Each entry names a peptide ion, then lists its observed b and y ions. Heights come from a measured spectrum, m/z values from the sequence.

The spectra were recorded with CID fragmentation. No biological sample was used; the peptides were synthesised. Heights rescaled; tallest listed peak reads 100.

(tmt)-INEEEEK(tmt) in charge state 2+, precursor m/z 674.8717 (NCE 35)
343.254 34 b1
376.276 57 y1
446.727 1 y5²⁺
457.297 20 b2
503.748 5 y6²⁺
505.318 42 y2
586.340 49 b3
634.361 50 y3
715.382 32 b4
763.404 43 y4
844.425 48 b5
892.446 16 y5
973.468 51 b6
1006.489 100 y6

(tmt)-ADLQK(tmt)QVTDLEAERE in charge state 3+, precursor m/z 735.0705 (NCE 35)
301.207 7 b1
304.162 11 y2
416.234 46 b2
433.204 2 y3
504.241 33 y4
507.821 23 b5²⁺
529.318 5 b3
571.850 60 b6²⁺
621.385 56 b7²⁺
633.284 5 y5
657.377 10 b4
671.908 24 b8²⁺
746.368 72 y6
773.917 10 y11²⁺
785.964 15 b10²⁺
837.947 5 y12²⁺
850.485 79 b11²⁺
861.395 11 y7
886.004 24 b12²⁺
894.489 100 y13²⁺
950.525 39 b13²⁺
952.002 16 y14²⁺
962.443 23 y8
1014.635 18 b5
1061.511 9 y9
1189.570 5 y10

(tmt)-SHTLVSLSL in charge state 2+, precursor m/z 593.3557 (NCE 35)
219.134 7 y2
332.218 4 y3
334.700 8 b4²⁺
384.234 42 b5²⁺
419.250 98 y4
427.750 38 b6²⁺
435.258 2 y8²⁺
454.261 6 b2
484.292 19 b7²⁺
518.318 68 y5
527.808 100 b8²⁺
555.309 16 b3
631.403 2 y6
668.393 12 b4
732.450 1 y7
767.461 41 b5
854.493 7 b6
967.577 5 b7

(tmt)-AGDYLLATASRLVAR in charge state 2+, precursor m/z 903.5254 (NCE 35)
301.207 3 b1
345.224 2 y3
358.229 3 b2
458.309 10 y4
473.256 46 b3
529.327 2 y10²⁺
585.870 4 y11²⁺
636.319 9 b4
667.401 83 y12²⁺
674.875 5 b11²⁺
701.442 6 y6
724.915 4 y13²⁺
731.417 6 b12²⁺
749.403 14 b5
753.425 2 y14²⁺
772.479 9 y7
780.951 14 b13²⁺
816.470 17 b14²⁺
862.487 16 b6
873.526 100 y8
933.524 7 b7
944.564 4 y9
1034.572 3 b8
1057.648 3 y10
1105.609 2 b9
1170.732 2 y11
1333.795 18 y12
1348.742 9 b11
1448.822 1 y13
1461.826 1 b12
1505.844 1 y14
1560.895 3 b13
1631.932 11 b14

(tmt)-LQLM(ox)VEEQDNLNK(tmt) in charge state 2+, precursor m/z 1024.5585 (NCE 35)
343.254 11 b1
376.276 37 y1
471.313 29 b2
490.319 19 y2
584.397 26 b3
603.403 9 y3
717.446 100 y4
731.432 16 b4
732.864 4 y10²⁺
830.501 17 b5
832.473 21 y5
853.435 3 y12²⁺
959.543 29 b6
960.531 51 y6
1088.586 17 b7
1089.574 36 y7
1216.645 11 b8
1218.616 34 y8
1317.685 27 y9
1331.671 67 b9
1445.714 9 b10
1464.720 19 y10
1558.798 10 b11
1577.804 11 y11
1672.841 27 b12
1705.863 6 y12

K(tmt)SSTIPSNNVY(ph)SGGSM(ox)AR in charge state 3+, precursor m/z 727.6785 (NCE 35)
246.156 1 y2
373.734 2 b5²⁺
393.191 1 y3
422.260 1 b6²⁺
445.297 2 b2
465.777 2 b7²⁺
480.223 2 y4
512.202 6 y9²⁺
522.798 2 b8²⁺
532.329 1 b3
537.245 3 y5
569.223 3 y10²⁺
579.819 7 b9²⁺
594.266 5 y6
626.245 5 y11²⁺
629.354 17 b10²⁺
633.377 8 b4
669.761 3 y12²⁺
681.298 15 y7
718.287 100 y13²⁺
746.461 88 b5
750.868 3 b11²⁺
774.829 2 y14²⁺
794.385 2 b12²⁺
825.353 1 y15²⁺
843.514 2 b6
851.406 3 b14²⁺
868.869 1 y16²⁺
924.328 26 y8
930.546 3 b7
968.440 3 b16²⁺
1003.958 2 b17²⁺
1023.397 6 y9
1044.589 2 b8
1137.439 2 y10
1435.567 6 y13

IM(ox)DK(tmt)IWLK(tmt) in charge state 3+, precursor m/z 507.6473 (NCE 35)
261.127 3 b2
338.223 2 y3²⁺
367.209 48 b4²⁺
376.276 53 y1
394.765 9 y4²⁺
423.751 47 b5²⁺
489.360 100 y2
516.791 27 b6²⁺
573.394 41 y5²⁺
630.908 33 y6²⁺
675.439 73 y3
704.425 2 y7²⁺
733.412 8 b4
788.523 6 y4
846.496 3 b5

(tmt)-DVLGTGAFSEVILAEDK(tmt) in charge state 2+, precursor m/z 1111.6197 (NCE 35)
345.197 50 b1
376.276 100 y1
444.266 53 b2
491.303 36 y2
557.350 77 b3
614.371 44 b4
620.345 41 y3
690.385 3 y10²⁺
691.382 71 y4
715.419 39 b5
754.414 14 y12²⁺
772.440 48 b6
804.466 92 y5
833.448 1 y14²⁺
843.477 92 b7
889.991 4 y15²⁺
917.551 77 y6
939.525 1 y16²⁺
990.546 52 b8
1016.619 62 y7
1077.578 29 b9
1145.661 26 y8
1206.620 68 b10
1232.694 63 y9
1305.689 75 b11
1379.762 74 y10
1418.773 60 b12
1450.799 33 y11
1507.821 66 y12
1531.857 45 b13
1602.894 23 b14
1608.868 24 y13
1665.890 79 y14
1731.937 20 b15
1778.974 33 y15
1846.964 80 b16
1878.042 18 y16